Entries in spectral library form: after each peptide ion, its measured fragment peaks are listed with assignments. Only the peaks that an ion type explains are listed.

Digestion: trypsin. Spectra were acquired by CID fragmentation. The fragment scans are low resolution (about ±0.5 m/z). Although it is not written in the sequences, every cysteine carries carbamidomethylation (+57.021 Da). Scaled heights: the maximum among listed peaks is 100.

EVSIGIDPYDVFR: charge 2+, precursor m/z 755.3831
298.02	8	b3-18
322.09	10	y2
410.96	26	b4-18
412.11	6	b4-18+i
421.20	6	y3
468.07	25	b5-18
469.07	8	b5-18+i
486.00	10	b5
541.12	5	y9^2
581.15	25	b6-18
582.11	13	b6-18+i
597.75	19	y10^2
599.01	18	b6
641.31	51	y11^2
714.15	17	b7
745.93	9	parent-18^2
796.15	51	y6
797.13	30	y6+i
911.13	100	y7
912.10	70	y7+i
1024.16	19	y8
1081.20	64	y9
1082.24	54	y9+i
1170.20	7	b11-18
1194.33	7	y10
1195.26	5	y10+i
Reliability: 99%

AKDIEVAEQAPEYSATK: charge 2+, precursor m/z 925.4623
406.04	11	y4
556.97	11	b5
569.05	10	y5
656.12	32	b6
727.20	20	b7
795.12	100	y7
796.10	34	y7+i
856.25	21	b8
866.16	60	y8
867.20	39	y8+i
889.98	25	y16^2
977.21	12	y9-17
984.11	25	b9
985.14	19	b9+i
994.30	12	y9
1055.22	64	b10
1056.17	31	b10+i
1123.25	31	y10
1194.26	58	y11
1195.27	51	y11+i
Reliability: 99%